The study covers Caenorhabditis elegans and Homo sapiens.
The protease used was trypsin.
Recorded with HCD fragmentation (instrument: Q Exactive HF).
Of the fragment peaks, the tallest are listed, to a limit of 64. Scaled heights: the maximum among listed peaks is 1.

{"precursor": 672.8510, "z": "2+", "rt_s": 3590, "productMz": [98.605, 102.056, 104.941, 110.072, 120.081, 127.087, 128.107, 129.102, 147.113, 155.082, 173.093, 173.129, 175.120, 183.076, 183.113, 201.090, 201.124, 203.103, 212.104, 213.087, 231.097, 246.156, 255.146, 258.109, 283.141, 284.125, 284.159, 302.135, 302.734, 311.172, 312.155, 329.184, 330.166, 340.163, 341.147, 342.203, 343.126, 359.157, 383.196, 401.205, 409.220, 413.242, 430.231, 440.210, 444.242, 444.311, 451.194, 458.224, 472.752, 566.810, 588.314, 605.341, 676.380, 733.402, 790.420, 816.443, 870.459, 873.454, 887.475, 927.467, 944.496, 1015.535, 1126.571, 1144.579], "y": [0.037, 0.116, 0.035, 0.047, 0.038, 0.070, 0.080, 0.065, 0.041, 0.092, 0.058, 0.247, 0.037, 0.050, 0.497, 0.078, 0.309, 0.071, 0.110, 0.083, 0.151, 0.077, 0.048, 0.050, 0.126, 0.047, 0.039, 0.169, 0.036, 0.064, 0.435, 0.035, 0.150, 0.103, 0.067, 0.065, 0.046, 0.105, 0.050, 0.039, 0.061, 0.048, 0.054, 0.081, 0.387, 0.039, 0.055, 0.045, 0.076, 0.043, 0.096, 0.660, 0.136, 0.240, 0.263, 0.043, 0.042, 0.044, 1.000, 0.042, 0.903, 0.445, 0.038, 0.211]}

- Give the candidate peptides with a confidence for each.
  VTEAGPGGAPVYRA (high)

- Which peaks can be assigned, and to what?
  102.056: immonium E | 127.087: internal GP-CO | 155.082: internal GP | 173.129: a2 | 183.113: b2-H2O | 201.124: b2 | 203.103: internal TE-CO | 212.104: internal GPG | 213.087: internal TE-H2O | 231.097: internal TE | 246.156: y2 | 258.109: internal EAG | 283.141: internal AGPG | 284.125: internal TEA-H2O | 302.135: internal TEA | 312.155: b3-H2O | 330.166: b3 | 359.157: internal TEAG | 383.196: b4-H2O | 401.205: b4 | 409.220: y3 | 430.231: a5 | 440.210: b5-H2O | 444.242: y9++ | 458.224: b5 | 472.752: y10++ | 588.314: y5-NH3 | 605.341: y5 | 676.380: y6 | 733.402: y7 | 790.420: y8 | 887.475: y9 | 927.467: y10-NH3 | 944.496: y10 | 1015.535: y11 | 1126.571: y12-H2O | 1144.579: y12

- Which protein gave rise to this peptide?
  Plectin/eS10 N-terminal domain-containing protein (rps-10, O01869, Caenorhabditis elegans), residues 126 to 139.

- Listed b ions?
  b2, b3, b4 and b5.

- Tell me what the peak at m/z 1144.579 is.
  The ion y12 gives the peak at m/z 1144.579; it corresponds to the last 12 residues (EAGPGGAPVYRA), charge 1+.

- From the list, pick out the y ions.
  y2, y3, y5, y6, y7, y8, y9, y10, y11 and y12.